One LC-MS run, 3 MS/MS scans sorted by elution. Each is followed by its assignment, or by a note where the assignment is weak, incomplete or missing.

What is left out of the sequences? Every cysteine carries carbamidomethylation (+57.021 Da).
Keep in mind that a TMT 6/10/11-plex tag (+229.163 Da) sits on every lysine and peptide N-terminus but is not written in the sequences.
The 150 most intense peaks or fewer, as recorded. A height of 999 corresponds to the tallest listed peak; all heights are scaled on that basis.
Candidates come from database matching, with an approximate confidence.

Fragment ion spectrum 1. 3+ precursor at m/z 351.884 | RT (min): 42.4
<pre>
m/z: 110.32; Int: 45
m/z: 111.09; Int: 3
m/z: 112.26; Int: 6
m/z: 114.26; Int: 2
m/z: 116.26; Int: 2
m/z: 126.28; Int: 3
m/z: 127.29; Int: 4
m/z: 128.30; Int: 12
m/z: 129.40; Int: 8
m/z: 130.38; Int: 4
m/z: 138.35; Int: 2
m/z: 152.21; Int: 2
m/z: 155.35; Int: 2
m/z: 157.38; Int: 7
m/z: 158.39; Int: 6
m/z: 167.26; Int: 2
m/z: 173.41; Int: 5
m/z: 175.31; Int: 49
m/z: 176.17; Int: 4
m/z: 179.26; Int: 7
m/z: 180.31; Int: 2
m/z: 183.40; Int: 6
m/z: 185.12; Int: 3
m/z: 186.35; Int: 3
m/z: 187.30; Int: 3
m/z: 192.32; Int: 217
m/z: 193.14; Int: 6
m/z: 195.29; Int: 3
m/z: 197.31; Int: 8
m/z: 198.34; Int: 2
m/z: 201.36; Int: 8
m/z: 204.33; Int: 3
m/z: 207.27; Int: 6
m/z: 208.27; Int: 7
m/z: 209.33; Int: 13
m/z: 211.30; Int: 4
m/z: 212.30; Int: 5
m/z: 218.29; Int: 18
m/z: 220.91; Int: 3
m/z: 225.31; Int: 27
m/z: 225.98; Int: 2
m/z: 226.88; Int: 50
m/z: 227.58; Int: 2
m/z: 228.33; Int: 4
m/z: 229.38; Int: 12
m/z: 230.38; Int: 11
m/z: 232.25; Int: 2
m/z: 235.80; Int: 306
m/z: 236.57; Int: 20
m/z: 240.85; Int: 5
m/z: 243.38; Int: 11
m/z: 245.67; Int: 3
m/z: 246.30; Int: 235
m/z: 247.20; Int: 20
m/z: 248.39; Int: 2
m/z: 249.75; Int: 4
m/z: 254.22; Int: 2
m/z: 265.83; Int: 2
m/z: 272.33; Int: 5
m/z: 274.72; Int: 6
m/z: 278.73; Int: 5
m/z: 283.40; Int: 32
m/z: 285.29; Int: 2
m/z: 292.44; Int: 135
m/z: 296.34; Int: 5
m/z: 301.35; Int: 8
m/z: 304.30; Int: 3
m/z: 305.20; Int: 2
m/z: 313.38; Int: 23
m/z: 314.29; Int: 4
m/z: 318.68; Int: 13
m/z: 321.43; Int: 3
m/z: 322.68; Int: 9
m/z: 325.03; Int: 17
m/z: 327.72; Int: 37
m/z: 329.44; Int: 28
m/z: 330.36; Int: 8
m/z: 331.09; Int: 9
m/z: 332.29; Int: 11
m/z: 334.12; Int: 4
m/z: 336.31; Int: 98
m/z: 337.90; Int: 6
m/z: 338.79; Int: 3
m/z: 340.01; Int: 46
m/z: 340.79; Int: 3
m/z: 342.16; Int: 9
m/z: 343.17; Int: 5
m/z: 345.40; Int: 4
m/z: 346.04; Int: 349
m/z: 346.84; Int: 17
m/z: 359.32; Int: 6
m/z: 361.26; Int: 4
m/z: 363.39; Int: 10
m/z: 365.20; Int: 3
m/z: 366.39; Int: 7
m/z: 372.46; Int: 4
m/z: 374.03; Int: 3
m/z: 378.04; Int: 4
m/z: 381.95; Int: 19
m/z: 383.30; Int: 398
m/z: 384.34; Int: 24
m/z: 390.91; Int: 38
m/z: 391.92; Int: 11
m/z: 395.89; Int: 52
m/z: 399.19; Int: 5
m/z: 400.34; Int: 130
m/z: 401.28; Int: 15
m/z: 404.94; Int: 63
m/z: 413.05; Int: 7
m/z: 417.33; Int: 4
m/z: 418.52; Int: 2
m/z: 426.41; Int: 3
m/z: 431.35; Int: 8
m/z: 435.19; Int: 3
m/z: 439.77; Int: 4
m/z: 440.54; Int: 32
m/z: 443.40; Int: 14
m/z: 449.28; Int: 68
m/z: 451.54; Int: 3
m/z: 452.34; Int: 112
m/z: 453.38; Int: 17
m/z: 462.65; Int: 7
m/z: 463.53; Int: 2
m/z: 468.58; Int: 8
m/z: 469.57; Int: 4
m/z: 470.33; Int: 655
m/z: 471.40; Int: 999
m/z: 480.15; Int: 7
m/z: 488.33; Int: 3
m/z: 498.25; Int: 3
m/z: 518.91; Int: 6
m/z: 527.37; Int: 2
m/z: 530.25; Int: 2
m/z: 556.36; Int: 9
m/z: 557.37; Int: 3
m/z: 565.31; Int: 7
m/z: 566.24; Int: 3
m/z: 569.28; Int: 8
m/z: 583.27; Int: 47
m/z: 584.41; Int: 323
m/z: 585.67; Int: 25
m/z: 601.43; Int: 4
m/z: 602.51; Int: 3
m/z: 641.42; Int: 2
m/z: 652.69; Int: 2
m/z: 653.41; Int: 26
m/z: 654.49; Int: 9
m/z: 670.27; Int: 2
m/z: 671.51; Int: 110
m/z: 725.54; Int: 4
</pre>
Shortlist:
* VAALSHAR, 99%
Mods: only the fixed ones | Elemental formula: C43[13C]4H81N14[15N]O12 | Protein: transketolase (PAPYR_458, A0ABQ8UYJ8) | Taxon: Paratrimastix pyriformis | Order taken from the database: none
Fragment matches: y1 = 175.31, y3++ = 192.32, y4-H2O++ = 226.88, y4++ = 235.80, y2 = 246.30, y5++ = 292.44, b1 = 329.44, b5++ = 336.31, precursor-H2O+++ = 346.04, y3 = 383.30, y3 isotope = 384.34, b6-H2O++ = 395.89, b2 = 400.34, b2 isotope = 401.28, b6++ = 404.94, b7++ = 440.54, y4-H2O = 452.34, y4-H2O isotope = 453.38, y4 = 470.33, b3 = 471.40, y5 = 583.27, b4 = 584.41, b5-H2O = 653.41, b5 = 671.51

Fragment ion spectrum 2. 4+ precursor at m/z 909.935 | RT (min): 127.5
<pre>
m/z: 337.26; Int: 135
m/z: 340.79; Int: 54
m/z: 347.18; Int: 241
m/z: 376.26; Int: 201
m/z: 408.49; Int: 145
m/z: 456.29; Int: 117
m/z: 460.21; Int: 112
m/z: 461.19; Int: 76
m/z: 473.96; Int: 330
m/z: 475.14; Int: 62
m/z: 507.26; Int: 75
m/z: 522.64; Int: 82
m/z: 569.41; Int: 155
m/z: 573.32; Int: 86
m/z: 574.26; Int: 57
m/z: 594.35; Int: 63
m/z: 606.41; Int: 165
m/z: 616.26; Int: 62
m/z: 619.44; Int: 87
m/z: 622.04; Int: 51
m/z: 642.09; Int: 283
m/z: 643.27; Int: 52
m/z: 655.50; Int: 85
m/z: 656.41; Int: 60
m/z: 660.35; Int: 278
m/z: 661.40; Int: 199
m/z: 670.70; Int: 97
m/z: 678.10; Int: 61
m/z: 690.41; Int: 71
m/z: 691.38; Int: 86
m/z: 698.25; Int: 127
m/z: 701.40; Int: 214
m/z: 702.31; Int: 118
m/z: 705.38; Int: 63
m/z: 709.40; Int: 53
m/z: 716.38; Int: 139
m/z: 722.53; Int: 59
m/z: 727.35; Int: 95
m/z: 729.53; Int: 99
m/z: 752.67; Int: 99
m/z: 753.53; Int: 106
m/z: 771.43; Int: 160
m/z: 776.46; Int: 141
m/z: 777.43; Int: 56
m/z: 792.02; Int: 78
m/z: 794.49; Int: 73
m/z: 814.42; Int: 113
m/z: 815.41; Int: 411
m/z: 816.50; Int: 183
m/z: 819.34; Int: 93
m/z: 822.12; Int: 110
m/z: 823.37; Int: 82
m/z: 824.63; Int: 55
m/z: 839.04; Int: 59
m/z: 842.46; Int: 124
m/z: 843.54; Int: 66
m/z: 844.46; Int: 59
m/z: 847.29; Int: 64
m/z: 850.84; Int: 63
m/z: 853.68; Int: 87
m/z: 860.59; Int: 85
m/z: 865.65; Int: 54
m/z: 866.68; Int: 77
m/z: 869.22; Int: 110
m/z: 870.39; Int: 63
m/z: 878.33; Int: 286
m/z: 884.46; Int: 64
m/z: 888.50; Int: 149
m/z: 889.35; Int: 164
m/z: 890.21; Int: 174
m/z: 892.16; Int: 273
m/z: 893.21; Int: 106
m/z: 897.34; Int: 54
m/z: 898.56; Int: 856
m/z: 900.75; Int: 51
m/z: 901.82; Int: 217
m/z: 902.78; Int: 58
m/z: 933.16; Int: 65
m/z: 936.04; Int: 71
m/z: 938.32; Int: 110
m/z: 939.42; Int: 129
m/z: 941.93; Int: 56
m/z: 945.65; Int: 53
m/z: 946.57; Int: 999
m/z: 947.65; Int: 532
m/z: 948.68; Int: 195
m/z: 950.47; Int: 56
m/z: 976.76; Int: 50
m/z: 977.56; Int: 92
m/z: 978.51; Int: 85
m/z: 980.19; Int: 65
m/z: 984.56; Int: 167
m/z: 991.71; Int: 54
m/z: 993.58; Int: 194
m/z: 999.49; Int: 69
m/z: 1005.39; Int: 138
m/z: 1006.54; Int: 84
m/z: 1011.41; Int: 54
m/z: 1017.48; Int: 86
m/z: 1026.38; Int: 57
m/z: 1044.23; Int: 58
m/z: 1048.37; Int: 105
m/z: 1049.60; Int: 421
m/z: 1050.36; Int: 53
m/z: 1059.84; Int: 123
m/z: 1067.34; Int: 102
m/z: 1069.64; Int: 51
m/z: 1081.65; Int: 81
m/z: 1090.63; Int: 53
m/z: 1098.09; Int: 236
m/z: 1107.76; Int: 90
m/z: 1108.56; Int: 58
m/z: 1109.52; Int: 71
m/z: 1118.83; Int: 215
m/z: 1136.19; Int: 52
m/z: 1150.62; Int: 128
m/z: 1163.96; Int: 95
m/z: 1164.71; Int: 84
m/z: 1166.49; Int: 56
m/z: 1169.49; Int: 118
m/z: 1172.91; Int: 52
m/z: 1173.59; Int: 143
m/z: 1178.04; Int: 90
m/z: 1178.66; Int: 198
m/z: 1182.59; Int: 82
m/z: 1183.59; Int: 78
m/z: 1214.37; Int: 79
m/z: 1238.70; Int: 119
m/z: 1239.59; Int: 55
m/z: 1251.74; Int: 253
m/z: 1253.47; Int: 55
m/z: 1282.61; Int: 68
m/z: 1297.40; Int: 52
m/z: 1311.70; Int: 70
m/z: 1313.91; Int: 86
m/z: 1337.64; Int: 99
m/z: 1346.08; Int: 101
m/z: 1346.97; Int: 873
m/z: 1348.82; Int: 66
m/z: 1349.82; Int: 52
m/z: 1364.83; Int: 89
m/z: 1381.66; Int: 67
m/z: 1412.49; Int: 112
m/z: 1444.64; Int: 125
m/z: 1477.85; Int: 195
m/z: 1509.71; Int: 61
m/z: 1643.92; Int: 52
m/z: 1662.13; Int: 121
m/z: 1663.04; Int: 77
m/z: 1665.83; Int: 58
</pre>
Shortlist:
* VAQTSVMPPAAPTATTGDEEAAEDEDYSLLDGR, 99%
Mods: only the fixed ones | Elemental formula: C150[13C]4H243N38[15N]O60S | Protein: Nuclear pore complex protein Nup98-Nup96 (PAPYR_6845, A0ABQ8ULG2) | Taxon: Paratrimastix pyriformis | Order taken from the database: V1-S5, P8-A11, P12-E20, D31-R33
Fragment matches: y3 = 347.18, y4 = 460.21, b7++ = 473.96, y5 = 573.32, y6 = 660.35, b5 = 716.38, y13++ = 727.35, b6 = 815.41, b6 isotope = 816.50, y7 = 823.37, y8 = 938.32, b7 = 946.57, b7 isotope = 947.65, y9 = 1067.34, b22++ = 1163.96, y22++ = 1178.04, y10 = 1182.59, b11 = 1282.61, y11 = 1311.70, y26++ = 1346.08

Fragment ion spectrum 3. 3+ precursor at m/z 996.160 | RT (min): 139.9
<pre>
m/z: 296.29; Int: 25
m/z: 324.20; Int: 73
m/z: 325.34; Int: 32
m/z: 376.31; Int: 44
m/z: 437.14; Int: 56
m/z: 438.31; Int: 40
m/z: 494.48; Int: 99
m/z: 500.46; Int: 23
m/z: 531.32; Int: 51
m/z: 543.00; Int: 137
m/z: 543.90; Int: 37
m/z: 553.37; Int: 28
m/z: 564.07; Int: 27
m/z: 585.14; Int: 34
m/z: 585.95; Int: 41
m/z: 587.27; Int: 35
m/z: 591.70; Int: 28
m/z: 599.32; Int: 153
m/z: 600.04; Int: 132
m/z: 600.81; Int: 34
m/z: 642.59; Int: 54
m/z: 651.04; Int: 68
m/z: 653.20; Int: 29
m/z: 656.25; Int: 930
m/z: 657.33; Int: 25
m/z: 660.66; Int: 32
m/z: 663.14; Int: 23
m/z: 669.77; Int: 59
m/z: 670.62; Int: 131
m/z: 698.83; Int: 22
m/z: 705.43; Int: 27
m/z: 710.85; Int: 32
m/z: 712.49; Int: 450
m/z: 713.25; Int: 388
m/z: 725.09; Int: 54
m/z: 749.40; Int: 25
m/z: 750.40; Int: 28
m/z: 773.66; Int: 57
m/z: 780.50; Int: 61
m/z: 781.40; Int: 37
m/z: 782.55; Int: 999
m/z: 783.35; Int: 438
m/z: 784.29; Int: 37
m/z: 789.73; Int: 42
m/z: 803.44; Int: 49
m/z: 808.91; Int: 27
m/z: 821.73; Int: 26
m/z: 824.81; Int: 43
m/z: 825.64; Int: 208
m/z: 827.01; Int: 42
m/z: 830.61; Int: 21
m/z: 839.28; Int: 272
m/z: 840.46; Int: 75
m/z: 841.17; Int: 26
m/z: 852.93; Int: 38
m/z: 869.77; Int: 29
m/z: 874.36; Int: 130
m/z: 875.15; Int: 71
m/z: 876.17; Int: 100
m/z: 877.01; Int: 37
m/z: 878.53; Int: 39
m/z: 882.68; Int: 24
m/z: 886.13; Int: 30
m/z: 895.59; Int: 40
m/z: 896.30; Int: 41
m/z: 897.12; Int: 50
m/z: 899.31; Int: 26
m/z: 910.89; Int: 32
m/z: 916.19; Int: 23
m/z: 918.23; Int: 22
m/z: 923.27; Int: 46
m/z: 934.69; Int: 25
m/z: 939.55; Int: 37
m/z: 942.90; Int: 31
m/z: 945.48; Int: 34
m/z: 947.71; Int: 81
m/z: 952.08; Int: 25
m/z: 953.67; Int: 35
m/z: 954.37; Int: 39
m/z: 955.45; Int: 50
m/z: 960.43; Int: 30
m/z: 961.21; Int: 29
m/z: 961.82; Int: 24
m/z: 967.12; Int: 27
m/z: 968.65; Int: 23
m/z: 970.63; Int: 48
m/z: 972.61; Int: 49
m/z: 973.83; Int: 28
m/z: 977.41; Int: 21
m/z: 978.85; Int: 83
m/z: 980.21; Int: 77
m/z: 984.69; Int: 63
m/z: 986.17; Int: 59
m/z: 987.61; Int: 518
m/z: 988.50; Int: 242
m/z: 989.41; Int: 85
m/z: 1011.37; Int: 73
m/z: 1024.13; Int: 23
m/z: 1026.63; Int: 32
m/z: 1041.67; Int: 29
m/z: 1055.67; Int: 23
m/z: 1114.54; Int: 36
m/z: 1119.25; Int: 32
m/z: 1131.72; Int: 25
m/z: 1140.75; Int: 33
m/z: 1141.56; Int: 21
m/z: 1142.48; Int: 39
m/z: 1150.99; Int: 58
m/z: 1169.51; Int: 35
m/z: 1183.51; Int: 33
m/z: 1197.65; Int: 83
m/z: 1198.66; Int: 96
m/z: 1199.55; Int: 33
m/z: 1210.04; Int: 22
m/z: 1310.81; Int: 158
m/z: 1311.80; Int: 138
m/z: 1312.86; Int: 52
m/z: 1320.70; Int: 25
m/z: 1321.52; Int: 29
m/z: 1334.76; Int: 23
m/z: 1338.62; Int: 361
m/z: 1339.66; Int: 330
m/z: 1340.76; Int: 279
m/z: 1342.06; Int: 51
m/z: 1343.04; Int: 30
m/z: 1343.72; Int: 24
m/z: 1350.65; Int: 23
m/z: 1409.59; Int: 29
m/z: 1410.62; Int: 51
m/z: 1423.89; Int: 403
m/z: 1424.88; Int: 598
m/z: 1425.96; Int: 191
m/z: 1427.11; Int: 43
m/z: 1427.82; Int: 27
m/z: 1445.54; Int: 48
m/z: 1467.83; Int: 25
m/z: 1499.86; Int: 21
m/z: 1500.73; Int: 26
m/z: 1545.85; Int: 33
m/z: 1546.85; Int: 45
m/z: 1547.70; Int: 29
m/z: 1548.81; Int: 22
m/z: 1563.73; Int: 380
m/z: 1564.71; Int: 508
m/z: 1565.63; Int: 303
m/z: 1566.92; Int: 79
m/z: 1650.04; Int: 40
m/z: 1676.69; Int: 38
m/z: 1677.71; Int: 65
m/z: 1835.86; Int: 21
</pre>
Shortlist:
* LNECGALPLILPGAPTEGDGMSNM(ox)QR, 65%
* LNECGALPLILPGAPTEGDGM(ox)SNMQR, 30%
Positional isomers that this scan does not fully resolve.
Protein: HECT E3 ubiquitin ligase (PAPYR_11101, A0ABQ8U8Q8) | Taxon: Paratrimastix pyriformis
Fragment matches for the first candidate: b7++ = 494.48, b8++ = 543.00, b9++ = 599.32, y13++ = 705.43, b11++ = 712.49, y15++ = 782.55, b5 = 803.44, y7 or y16++ = 839.28, b6 = 874.36, y18++ = 952.08, y8 = 954.37, b7 = 987.61, b7 isotope = 988.50, y9 = 1011.37, b9 = 1197.65, b10 = 1310.81, b10 isotope = 1311.80, y12 = 1338.62, y12 isotope = 1339.66, y13 = 1409.59, b11 = 1423.89, y15 = 1563.73

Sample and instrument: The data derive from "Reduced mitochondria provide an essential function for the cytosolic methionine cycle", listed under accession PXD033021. Sampled organism(s): Paratrimastix pyriformis. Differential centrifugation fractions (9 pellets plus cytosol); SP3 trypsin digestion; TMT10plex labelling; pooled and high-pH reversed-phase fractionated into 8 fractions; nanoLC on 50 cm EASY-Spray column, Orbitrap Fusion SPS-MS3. Recorded for this sample: material: cells; tmt channels: differential centrifugation subcellular fractions (LOPIT). Digestion enzyme: trypsin. Tandem mass spectra were obtained on Orbitrap Fusion by means of CID fragmentation. Fragment m/z values are accurate only to about 0.5.